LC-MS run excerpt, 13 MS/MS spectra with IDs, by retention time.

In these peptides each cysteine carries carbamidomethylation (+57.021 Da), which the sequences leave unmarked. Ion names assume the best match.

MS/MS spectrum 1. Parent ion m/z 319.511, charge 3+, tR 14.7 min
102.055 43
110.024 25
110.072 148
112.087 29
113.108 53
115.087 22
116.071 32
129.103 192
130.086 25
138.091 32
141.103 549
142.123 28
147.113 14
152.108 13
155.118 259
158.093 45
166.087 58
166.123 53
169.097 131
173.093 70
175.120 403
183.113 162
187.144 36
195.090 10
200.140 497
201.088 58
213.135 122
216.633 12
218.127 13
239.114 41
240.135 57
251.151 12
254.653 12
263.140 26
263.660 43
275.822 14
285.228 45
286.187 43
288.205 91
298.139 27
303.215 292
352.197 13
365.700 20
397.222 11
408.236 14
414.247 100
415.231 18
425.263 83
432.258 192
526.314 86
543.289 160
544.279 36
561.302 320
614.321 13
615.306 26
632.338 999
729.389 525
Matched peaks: 175.12 [y1], 303.22 [y2], 432.26 [y3], 216.63 [y3^2+], 561.30 [y4], 632.34 [y5], 729.39 [y6], 158.09 [y1-NH3], 286.19 [y2-NH3], 414.25 [y3-H2O], 415.23 [y3-NH3], 543.29 [y4-H2O], 544.28 [y4-NH3], 615.31 [y5-NH3], 200.14 [a2], 141.10 [internal PA-CO], 169.10 [internal PA], 173.09 [internal AE-CO], 201.09 [internal AE], 298.14 [internal PAE], 102.06 [Imm-E], 112.09 [Imm-R-NH3]
Putative peptide: NIPAEEKR
Conf.: very strong
Matched intensity: 71%
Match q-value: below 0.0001
Order not fixed by the main ion series: N1-I2

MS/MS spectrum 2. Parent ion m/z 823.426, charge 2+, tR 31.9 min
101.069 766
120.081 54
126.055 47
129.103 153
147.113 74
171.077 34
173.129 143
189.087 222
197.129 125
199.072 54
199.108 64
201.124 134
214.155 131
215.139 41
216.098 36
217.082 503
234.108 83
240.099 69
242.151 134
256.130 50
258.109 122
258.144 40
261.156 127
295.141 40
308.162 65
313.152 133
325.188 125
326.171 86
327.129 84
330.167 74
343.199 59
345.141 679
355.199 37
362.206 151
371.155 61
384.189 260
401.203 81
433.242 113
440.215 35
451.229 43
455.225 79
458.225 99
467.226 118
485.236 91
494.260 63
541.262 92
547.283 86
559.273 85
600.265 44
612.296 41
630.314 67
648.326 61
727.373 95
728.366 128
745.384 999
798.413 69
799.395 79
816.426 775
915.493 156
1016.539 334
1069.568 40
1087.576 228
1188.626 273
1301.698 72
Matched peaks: 147.11 [y1], 261.16 [y2], 362.21 [y3], 433.24 [y4], 547.28 [y5], 648.33 [y6], 745.38 [y7], 816.43 [y8], 915.49 [y9], 1016.54 [y10], 1087.58 [y11], 1188.63 [y12], 1301.70 [y13], 217.08 [b2], 345.14 [b3], 458.23 [b4], 559.27 [b5], 630.31 [b6], 129.10 [y1-H2O], 727.37 [y7-H2O], 728.37 [y7-NH3], 798.41 [y8-H2O], 799.40 [y8-NH3], 1069.57 [y11-H2O], 199.07 [b2-H2O], 327.13 [b3-H2O], 440.22 [b4-H2O], 541.26 [b5-H2O], 612.30 [b6-H2O], 189.09 [a2], 173.13 [internal TV-CO], 197.13 [internal LT-H2O], 199.11 [internal PT], 201.12 [internal TV], 214.16 [internal QL-CO], 215.14 [internal LT], 216.10 [internal TN], 240.10 [internal EQ-H2O], 242.15 [internal QL], 258.11 [internal EQ], 295.14 [internal PTN-H2O], 313.15 [internal PTN], 325.19 [internal QLT-H2O], 343.20 [internal QLT], 384.19 [internal APTN], 485.24 [internal PTNAT]
Putative peptide: SEQLTATVAPTNATNK
Conf.: very strong
Matched intensity: 81%
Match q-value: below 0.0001
Order not fixed by the main ion series: S1-E2

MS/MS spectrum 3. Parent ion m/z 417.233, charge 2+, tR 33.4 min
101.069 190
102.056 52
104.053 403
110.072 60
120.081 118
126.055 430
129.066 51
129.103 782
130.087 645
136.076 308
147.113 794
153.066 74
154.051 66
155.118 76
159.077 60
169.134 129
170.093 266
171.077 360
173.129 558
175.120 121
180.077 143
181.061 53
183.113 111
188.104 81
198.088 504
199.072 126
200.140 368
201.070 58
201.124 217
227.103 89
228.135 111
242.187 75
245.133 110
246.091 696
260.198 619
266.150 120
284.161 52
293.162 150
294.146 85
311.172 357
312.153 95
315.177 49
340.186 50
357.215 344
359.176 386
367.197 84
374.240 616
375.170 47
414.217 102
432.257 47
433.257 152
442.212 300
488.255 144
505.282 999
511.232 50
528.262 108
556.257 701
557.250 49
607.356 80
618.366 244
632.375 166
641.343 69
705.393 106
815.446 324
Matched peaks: 147.11 [y1], 260.20 [y2], 374.24 [y3], 505.28 [y4], 618.37 [y5], 705.39 [y6], 129.10 [y1-H2O], 130.09 [y1-NH3], 242.19 [y2-H2O], 357.22 [y3-NH3], 488.26 [y4-NH3], 198.09 [b2-H2O], 199.07 [b2-NH3], 311.17 [b3-H2O], 312.15 [b3-NH3], 442.21 [b4-H2O], 556.26 [b5-H2O], 188.10 [a2], 173.13 [internal SL-CO], 183.11 [internal SL-H2O], 200.14 [internal NL-CO], 201.12 [internal SL], 228.14 [internal NL], 245.13 [internal LM], 246.09 [internal MN], 359.18 [internal LMN], 104.05 [Imm-M]
Putative peptide: QSLMNLK
Conf.: very strong
Matched intensity: 70%
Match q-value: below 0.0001
Order not fixed by the main ion series: none

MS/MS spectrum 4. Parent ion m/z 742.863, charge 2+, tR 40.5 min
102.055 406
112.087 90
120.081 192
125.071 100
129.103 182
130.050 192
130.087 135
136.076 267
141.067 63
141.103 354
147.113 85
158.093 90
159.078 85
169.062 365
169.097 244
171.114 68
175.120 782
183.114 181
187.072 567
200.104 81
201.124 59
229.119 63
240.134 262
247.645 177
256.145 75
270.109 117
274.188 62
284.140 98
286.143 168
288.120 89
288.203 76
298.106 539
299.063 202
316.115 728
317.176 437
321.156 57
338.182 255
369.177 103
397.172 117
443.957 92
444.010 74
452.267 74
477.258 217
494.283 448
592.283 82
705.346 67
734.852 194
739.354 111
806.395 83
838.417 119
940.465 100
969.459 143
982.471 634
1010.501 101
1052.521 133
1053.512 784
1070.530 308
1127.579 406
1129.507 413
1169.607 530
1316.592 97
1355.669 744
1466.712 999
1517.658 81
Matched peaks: 175.12 [y1], 338.18 [y2], 494.28 [y3], 1070.53 [y9], 1169.61 [y10], 1355.67 [y12], 187.07 [b2], 316.12 [b3], 158.09 [y1-NH3], 321.16 [y2-NH3], 477.26 [y3-NH3], 592.28 [y4-NH3], 739.35 [y5-NH3], 838.42 [y6-NH3], 982.47 [y8-NH3], 1052.52 [y9-H2O], 1053.51 [y9-NH3], 169.06 [b2-H2O], 298.11 [b3-H2O], 397.17 [b4-H2O], 102.06 [a1], 159.08 [a2], 288.12 [a3], 171.11 [internal VA], 201.12 [internal EV-CO], 229.12 [internal EV], 112.09 [Imm-R-NH3], 120.08 [Imm-F], 136.08 [Imm-Y]
Putative peptide: EGEVAGSVFDRYR
Conf.: very strong
Matched intensity: 59%
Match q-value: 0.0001
Order not fixed by the main ion series: A5-D10

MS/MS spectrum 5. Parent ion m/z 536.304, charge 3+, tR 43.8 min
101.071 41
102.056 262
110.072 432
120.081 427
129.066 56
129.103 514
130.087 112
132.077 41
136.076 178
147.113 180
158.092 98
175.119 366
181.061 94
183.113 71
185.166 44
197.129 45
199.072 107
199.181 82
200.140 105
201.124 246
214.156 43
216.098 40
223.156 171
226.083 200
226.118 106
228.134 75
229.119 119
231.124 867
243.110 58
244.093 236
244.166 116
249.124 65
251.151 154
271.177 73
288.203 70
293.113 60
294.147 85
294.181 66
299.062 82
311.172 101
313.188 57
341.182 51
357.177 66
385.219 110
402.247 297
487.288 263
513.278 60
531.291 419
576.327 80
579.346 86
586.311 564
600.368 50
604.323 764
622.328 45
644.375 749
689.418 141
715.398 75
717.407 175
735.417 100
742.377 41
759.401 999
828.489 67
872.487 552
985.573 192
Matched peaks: 175.12 [y1], 288.20 [y2], 402.25 [y3], 531.29 [y4], 644.38 [y5], 759.40 [y6], 872.49 [y7], 985.57 [y8], 244.09 [b2], 357.18 [b3], 622.33 [b5], 735.42 [b6], 158.09 [y1-NH3], 271.18 [y2-NH3], 385.22 [y3-NH3], 513.28 [y4-H2O], 742.38 [y6-NH3], 226.08 [b2-H2O], 604.32 [b5-H2O], 717.41 [b6-H2O], 102.06 [a1], 216.10 [a2], 200.14 [internal NI-CO], 201.12 [internal ID-CO], 223.16 [internal HI-CO], 228.13 [internal NI], 229.12 [internal ID], 251.15 [internal HI], 110.07 [Imm-H]
Putative peptide: ENIKHIIDIENIR
Conf.: very strong
Matched intensity: 59%
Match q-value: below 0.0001
Order not fixed by the main ion series: E1-N2, K4-H5
Likely co-fragmented peptide: GSVIDIPSGVK [z=2] - 147.11 [y1], 487.29 [y5], 600.37 [y6], 715.40 [y7], 828.49 [y8]

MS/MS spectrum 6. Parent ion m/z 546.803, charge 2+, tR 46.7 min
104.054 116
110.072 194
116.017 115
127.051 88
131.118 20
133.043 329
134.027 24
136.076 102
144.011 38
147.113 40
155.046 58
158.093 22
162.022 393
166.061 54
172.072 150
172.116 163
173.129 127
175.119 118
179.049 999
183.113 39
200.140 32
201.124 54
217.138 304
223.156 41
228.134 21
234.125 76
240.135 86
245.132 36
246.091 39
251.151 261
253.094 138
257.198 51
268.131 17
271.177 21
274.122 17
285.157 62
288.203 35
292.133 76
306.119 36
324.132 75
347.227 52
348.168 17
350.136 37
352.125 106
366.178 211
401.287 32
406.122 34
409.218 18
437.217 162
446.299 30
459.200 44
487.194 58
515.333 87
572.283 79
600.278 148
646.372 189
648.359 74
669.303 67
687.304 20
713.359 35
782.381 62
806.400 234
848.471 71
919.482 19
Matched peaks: 147.11 [y1], 347.23 [y3], 446.30 [y4], 648.36 [y6], 848.47 [y8], 245.13 [b2], 217.14 [a2], 104.05 [Imm-M]
Putative peptide: MITVSDVSLK
Conf.: strong
Matched intensity: 11%
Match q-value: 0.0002
Order not fixed by the main ion series: M1-I2, T3-V4, S5-D6, S8-L9
Likely co-fragmented peptide: LHDAYLSIC [z=2] - 179.05 [y1], 251.15 [b2], 292.13 [y2], 366.18 [b3], 437.22 [b4], 600.28 [b5], 713.36 [b6]

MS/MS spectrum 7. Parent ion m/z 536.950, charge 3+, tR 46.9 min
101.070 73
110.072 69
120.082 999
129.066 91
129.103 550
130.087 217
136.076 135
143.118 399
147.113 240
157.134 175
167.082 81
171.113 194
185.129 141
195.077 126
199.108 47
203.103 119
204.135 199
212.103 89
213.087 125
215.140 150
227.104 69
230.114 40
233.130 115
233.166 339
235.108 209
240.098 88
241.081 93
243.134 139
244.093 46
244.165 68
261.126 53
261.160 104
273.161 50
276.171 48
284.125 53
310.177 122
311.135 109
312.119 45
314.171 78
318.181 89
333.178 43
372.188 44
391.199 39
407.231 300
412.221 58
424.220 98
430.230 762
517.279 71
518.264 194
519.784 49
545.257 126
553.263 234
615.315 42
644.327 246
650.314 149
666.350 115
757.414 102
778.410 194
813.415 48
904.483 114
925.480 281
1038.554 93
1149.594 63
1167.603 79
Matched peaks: 147.11 [y1], 310.18 [y2], 407.23 [y3], 650.31 [y5], 778.41 [y6], 925.48 [y7], 1038.55 [y8], 519.78 [y8^2+], 1167.60 [y9], 129.10 [y1-H2O], 130.09 [y1-NH3], 517.28 [y4-H2O], 518.26 [y4-NH3], 1149.59 [y9-H2O], 240.10 [b2-H2O], 241.08 [b2-NH3], 311.14 [b3-H2O], 312.12 [b3-NH3], 424.22 [b4-H2O], 553.26 [b5-H2O], 666.35 [b6-H2O], 813.42 [b7-H2O], 101.07 [a1], 230.11 [a2], 157.13 [internal AL-CO], 185.13 [internal AL], 215.14 [internal LE-CO], 233.17 [internal LF-CO], 243.13 [internal LE], 244.09 [internal DQ], 261.16 [internal LF], 276.17 [internal FK], 314.17 [internal EAL], 372.19 [internal KDQ], 391.20 [internal FKD], 120.08 [Imm-F], 136.08 [Imm-Y]
Putative peptide: QEALELFKDQPYK
Conf.: very strong
Matched intensity: 62%
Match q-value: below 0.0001
Order not fixed by the main ion series: Q1-L4, D9-Q10

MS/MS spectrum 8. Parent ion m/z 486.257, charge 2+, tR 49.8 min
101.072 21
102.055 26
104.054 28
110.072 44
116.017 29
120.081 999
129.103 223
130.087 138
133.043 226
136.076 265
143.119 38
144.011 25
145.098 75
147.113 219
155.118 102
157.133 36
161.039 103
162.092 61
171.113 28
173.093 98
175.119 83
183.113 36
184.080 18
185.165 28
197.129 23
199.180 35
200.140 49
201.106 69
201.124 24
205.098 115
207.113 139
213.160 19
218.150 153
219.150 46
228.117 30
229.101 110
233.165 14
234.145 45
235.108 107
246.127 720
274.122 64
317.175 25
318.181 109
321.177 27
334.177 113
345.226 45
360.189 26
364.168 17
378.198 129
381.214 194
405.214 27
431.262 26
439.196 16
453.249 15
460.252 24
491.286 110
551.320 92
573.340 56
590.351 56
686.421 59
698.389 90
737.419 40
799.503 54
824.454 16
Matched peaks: 147.11 [y1], 218.15 [y2], 381.21 [y3], 551.32 [y5], 698.39 [y6], 274.12 [b2], 129.10 [y1-H2O], 130.09 [y1-NH3], 200.14 [y2-H2O], 201.12 [y2-NH3], 133.04 [a1], 246.13 [a2], 143.12 [internal GI-CO], 171.11 [internal GI], 205.10 [internal FG], 207.11 [internal YA-CO], 235.11 [internal YA], 318.18 [internal LFG], 334.18 [internal GIY], 405.21 [internal GIYA], 120.08 [Imm-F], 136.08 [Imm-Y]
Putative peptide: CLFGIYAK
Conf.: very strong
Matched intensity: 68%
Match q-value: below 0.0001
Order not fixed by the main ion series: C1-L2, G4-I5

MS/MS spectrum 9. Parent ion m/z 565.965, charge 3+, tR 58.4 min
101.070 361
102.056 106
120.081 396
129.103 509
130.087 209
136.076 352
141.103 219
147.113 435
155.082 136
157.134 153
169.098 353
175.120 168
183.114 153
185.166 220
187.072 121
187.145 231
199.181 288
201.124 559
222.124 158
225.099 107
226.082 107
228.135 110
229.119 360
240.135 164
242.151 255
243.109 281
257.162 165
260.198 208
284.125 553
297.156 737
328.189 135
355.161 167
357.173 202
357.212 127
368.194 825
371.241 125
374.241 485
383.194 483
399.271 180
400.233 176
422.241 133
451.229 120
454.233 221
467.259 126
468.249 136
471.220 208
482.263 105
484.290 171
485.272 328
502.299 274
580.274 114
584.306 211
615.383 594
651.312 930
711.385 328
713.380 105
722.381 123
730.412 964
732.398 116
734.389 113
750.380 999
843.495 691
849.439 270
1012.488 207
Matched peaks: 175.12 [y1], 734.39 [y6], 849.44 [y7], 1012.49 [y8], 187.15 [a2], 136.08 [Imm-Y]
Putative peptide: ITALADVYDALSCKR
Conf.: strong
Matched intensity: 7%
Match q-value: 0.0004
Order not fixed by the main ion series: I1-V7, A10-K14
Likely co-fragmented peptide: APAQPGEVVLDIQNLK [z=3] - 147.11 [y1], 169.10 [b2], 240.14 [b3], 260.20 [y2], 368.19 [b4], 374.24 [y3], 502.30 [y4], 615.38 [y5], 651.31 [b7], 730.41 [y6], 750.38 [b8], 843.50 [y7]

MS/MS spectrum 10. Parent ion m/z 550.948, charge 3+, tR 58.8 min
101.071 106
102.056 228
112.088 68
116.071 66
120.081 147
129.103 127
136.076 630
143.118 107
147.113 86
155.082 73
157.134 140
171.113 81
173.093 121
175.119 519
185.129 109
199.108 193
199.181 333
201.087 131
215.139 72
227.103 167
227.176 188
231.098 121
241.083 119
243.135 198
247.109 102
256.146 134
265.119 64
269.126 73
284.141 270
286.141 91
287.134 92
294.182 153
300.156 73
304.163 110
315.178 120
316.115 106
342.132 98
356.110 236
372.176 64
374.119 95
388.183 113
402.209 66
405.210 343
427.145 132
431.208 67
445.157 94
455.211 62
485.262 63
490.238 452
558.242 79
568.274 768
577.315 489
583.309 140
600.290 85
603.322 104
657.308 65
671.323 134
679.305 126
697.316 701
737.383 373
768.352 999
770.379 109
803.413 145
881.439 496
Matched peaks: 175.12 [y1], 304.16 [y2], 405.21 [y3], 568.27 [y4], 697.32 [y5], 768.35 [y6], 881.44 [y7], 227.18 [b2], 485.26 [b4], 600.29 [b5], 671.32 [b6], 287.13 [y2-NH3], 388.18 [y3-NH3], 679.31 [y5-H2O], 199.18 [a2], 143.12 [internal AV-CO], 157.13 [internal LA-CO], 171.11 [internal AV], 173.09 [internal AE-CO], 185.13 [internal LA], 201.09 [internal AE], 215.14 [internal LE-CO], 231.10 [internal TE], 243.14 [internal LE], 247.11 [internal YT-H2O], 265.12 [internal YT], 286.14 [internal DAV], 316.12 [internal EDA], 356.11 [internal EED-H2O], 372.18 [internal LEE], 374.12 [internal EED], 445.16 [internal EEDA], 102.06 [Imm-E], 112.09 [Imm-R-NH3], 136.08 [Imm-Y]
Putative peptide: LLEEDAVLAEYTER
Conf.: very strong
Matched intensity: 65%
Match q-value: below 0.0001
Order not fixed by the main ion series: none
Likely co-fragmented peptide: KPEDLPGIPEPWFK [z=3] - 147.11 [y1], 294.18 [y2], 577.32 [y4], 583.31 [b5], 737.38 [b7], 803.41 [y6]

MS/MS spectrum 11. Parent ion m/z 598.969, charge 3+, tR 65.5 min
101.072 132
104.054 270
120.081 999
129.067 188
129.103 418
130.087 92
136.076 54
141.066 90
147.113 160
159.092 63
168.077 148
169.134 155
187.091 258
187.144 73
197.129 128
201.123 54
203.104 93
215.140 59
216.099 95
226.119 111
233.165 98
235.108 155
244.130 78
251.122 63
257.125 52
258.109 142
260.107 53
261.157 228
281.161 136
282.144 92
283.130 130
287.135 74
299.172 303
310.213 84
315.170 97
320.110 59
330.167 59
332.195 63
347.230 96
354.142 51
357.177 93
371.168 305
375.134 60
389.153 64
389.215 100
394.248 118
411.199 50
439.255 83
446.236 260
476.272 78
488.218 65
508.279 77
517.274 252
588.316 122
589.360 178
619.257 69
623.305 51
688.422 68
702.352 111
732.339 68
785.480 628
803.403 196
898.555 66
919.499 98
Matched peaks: 147.11 [y1], 261.16 [y2], 332.20 [y3], 389.22 [y4], 446.24 [y5], 517.27 [y6], 588.32 [y7], 702.35 [y8], 803.40 [y9], 320.11 [b3], 619.26 [b6], 732.34 [b7], 129.10 [y1-H2O], 130.09 [y1-NH3], 244.13 [y2-NH3], 315.17 [y3-NH3], 257.13 [internal NAA], 258.11 [internal GAE], 260.11 [internal MGA], 287.14 [internal TNA], 357.18 [internal GAEV], 389.15 [internal MGAE], 104.05 [Imm-M], 120.08 [Imm-F]
Putative peptide: MMGAEVLFLTNAAGGANK
Conf.: very strong
Matched intensity: 46%
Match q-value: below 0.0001
Order not fixed by the main ion series: M1-G3, A4-V6, F8-L9
Likely co-fragmented peptide: QGLLPVLESLK [z=2] - 299.17 [b3], 347.23 [y3], 476.27 [y4], 589.36 [y5], 688.42 [y6], 785.48 [y7]

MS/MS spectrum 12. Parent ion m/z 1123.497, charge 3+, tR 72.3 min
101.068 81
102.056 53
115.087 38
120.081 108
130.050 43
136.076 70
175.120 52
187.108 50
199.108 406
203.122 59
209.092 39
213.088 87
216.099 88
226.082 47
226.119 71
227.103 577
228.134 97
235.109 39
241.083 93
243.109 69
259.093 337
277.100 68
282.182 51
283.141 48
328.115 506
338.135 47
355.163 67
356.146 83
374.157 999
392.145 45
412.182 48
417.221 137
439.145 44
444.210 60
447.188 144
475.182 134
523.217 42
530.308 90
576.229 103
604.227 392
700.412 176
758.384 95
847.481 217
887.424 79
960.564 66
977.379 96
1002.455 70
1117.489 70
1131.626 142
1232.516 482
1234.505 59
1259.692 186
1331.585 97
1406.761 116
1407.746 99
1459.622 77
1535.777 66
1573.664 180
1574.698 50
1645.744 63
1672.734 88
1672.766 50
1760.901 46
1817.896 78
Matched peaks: 277.10 [y2], 374.16 [y3], 977.38 [y8], 758.38 [b6], 887.42 [b7], 444.21 [b7^2+], 1002.46 [b8], 1117.49 [b9], 1232.52 [b10], 1331.59 [b11], 1459.62 [b12], 1573.66 [b13], 1672.73 [b14], 130.05 [y1-H2O], 259.09 [y2-H2O], 356.15 [y3-H2O], 203.12 [a2], 328.12 [internal PDD], 392.15 [internal DFE], 475.18 [internal PDDF], 604.23 [internal PDDFE], 102.06 [Imm-E], 120.08 [Imm-F], 136.08 [Imm-Y]
Putative peptide: MVERLEEDDDVQNVYTNLDIPDDFEPEE
Conf.: strong
Matched intensity: 51%
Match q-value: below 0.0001
Order not fixed by the main ion series: M1-E6, Y15-I20, P21-E25
Likely co-fragmented peptide: VSIEGPQEFQGNIFGLINQR [z=2] - 175.12 [y1], 187.11 [b2], 417.22 [y3], 700.41 [y6], 847.48 [y7], 960.56 [y8], 1131.63 [y10], 1760.90 [y15]

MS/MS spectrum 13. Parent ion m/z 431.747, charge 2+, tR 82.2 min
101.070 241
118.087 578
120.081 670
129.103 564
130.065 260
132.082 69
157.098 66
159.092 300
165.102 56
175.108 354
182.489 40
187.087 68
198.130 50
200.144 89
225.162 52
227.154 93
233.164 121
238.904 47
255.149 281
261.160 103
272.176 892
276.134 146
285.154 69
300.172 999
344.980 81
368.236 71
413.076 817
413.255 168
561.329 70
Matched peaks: 118.09 [y1], 175.11 [y2], 300.17 [b2], 413.26 [b3], 157.10 [y2-H2O], 285.15 [y3-H2O], 272.18 [a2], 233.16 [internal LF-CO], 261.16 [internal LF], 276.13 [internal FQ], 101.07 [Imm-Q], 120.08 [Imm-F], 159.09 [Imm-W]
Putative peptide: WLLFQGV
Conf.: strong
Matched intensity: 63%
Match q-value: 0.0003
Order not fixed by the main ion series: W1-L2, F4-Q5

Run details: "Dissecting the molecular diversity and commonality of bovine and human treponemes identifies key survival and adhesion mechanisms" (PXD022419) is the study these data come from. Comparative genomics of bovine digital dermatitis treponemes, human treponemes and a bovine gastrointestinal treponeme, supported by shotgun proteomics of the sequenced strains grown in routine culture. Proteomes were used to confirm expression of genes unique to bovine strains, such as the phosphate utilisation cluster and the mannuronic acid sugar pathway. The sample: material: cell pellet. Proteins were digested with trypsin. Which instrument? Q Exactive.